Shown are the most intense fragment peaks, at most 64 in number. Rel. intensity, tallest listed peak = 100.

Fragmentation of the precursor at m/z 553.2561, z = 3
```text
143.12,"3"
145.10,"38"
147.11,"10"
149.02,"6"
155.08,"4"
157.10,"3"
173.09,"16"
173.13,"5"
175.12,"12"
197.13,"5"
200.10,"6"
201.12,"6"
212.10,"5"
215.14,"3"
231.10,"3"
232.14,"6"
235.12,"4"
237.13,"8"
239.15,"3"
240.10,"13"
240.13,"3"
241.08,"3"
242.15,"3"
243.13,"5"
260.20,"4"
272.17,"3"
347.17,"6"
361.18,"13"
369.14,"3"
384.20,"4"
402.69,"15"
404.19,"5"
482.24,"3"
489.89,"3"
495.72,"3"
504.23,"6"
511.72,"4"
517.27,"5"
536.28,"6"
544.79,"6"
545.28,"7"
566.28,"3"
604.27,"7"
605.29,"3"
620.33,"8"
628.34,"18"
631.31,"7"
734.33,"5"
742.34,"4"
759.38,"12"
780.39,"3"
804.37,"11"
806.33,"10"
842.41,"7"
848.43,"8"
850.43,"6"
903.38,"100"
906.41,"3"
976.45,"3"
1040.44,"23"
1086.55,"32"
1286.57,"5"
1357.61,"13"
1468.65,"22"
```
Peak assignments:
145.10	a2
155.08	b2-H2O
173.09	b2
175.12	y1
200.10	internal AQ
232.14	y2
235.12	internal HP
237.13	internal VH
347.17	internal QAF
361.18	y3
384.20	internal FVH
511.72	y9-H2O^2
604.27	y5
734.33	y13-H2O^2
806.33	y7
903.38	y8
1040.44	y9
1286.57	y11
1357.61	y12
1468.65	y13-NH3
Sequences that fit:
  TAQAFVHPSDQDEGR, probability 99%
Modified residues: none
Calculated monoisotopic mass: 1656.7492 Da
Precursor mass error: -1.7 ppm
Matched intensity: 53%
Backbone bonds with an ion: 10 of 14
Protein match: tRNA (guanine(6)-N(2))-methyltransferase THUMP3 (Thumpd3, P97770)
Position in protein: 487-501
Protein's organism: Mus musculus
Measured neutral mass: 1656.746 Da

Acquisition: Taxonomy: Mus musculus. Sample conditions: material: RNA pull-down eluate from differentiated neuronal cell lysate; extract: desthiobiotinylated RNA affinity purification. enzyme=trypsin. Note that the instrument was Q Exactive HF. Fragments with a clear isotope pattern were recalculated as singly charged ions.